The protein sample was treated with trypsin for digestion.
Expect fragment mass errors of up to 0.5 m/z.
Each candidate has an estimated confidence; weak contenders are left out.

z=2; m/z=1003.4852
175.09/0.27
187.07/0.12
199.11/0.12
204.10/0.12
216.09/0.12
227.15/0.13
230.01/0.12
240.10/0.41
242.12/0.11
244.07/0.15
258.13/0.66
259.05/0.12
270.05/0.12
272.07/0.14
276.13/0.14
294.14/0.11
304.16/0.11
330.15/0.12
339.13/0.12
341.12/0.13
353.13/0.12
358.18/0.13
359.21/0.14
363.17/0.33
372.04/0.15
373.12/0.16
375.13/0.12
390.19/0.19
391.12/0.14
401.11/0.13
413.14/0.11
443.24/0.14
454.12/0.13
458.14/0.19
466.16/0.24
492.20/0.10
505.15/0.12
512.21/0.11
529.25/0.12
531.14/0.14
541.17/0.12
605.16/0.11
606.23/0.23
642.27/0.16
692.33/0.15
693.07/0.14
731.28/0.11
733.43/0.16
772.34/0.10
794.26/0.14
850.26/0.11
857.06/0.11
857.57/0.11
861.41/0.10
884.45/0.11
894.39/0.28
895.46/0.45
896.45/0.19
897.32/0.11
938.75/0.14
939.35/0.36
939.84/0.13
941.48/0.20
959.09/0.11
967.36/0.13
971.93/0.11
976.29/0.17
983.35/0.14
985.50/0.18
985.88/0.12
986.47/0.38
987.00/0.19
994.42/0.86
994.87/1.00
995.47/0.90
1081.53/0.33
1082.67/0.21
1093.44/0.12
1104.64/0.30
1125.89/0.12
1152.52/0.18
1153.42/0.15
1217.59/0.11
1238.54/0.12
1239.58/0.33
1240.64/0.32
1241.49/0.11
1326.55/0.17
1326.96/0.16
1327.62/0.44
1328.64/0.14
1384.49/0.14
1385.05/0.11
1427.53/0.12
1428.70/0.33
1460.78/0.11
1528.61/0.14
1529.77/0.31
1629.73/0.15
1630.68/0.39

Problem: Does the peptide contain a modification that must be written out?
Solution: Yes, it has carbamidomethylation on C2.

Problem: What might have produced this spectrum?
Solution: QC[+57.0215]EKENLGWQKLESEK (99%)

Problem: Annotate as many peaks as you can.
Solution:
ion	m/z
y(2)-H2O+	258.13
b(2)-NH3+	272.07
y(2)+	276.13
y(3)+	363.17
a(3)+	390.19
b(3)-NH3+	401.11
y(4)+	492.20
b(4)-NH3+	529.25
y(5)+	605.16
y(6)+	733.43
b(6)-NH3+	772.34
y(7)+	861.41
b(7)-H2O+	884.45
y(15)++	939.35
b(8)-H2O+	941.48
parent-H2O++	994.87
y(9)+	1104.64
y(10)+	1217.59
y(12)+	1460.78

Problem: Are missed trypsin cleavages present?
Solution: The enzyme failed to cut after K4 and K11, giving a count of 2.

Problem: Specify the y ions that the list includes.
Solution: y2, y3, y4, y5, y6, y7, y9, y10, y12 and y15.

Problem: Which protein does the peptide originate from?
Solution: Desmoplakin (DSP, P15924), residues 1147 to 1162.

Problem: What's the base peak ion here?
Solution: The peak at m/z 994.87 comes from parent-H2O++, that is, the whole peptide after loss of water.